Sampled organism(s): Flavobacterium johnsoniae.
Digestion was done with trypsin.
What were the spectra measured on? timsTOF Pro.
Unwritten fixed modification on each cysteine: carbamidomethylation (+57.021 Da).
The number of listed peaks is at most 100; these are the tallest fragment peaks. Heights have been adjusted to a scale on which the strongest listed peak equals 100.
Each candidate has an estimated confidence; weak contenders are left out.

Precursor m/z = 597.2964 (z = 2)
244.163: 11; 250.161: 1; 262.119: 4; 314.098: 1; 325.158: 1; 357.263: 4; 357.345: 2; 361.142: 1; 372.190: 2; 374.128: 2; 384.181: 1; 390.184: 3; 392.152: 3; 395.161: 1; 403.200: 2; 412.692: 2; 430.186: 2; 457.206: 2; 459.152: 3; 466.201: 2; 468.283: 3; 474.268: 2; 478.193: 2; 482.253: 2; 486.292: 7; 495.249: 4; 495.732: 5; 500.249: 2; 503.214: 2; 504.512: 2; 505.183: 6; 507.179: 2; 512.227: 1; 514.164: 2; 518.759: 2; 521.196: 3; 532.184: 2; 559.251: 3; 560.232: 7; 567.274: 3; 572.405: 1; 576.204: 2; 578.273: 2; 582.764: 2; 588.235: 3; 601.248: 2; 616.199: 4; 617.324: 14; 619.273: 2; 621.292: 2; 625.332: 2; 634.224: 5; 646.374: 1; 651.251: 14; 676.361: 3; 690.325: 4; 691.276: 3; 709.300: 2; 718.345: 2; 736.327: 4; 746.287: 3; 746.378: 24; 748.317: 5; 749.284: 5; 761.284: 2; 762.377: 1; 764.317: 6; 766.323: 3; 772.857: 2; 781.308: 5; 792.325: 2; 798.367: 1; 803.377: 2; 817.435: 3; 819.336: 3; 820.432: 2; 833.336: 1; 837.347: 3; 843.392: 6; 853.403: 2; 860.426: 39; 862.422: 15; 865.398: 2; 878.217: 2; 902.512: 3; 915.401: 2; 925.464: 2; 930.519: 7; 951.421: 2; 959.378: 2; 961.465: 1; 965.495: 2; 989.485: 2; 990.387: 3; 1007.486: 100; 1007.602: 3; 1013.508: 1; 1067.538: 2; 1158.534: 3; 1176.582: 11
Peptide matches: {"SVFNEMEIPK": "99%"}
Modifications: none; Elemental formula: C53H84N12O17S; Monoisotopic mass: 1192.5798 Da; Matched intensity: 51%; Backbone bonds with an ion: 7 of 9; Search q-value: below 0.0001; Organism: Flavobacterium johnsoniae; Precursor neutral mass: 1192.578 Da
Fragment matches: 1007.486 is y8; 860.426 is y7; 746.378 is y6; 617.324 is y5; 244.163 is y2; 560.232 is b5-17; 486.292 is y4; 843.392 is y7-17; 495.732 is y8-17^2+; 262.119 is internal-FN; 495.249 is y8-18^2+; 468.283 is y4-18; 559.251 is b5-18; 837.347 is b7; 819.336 is b7-18; 691.276 is b6-17; 989.485 is y8-18; 503.214 is internal-EMEI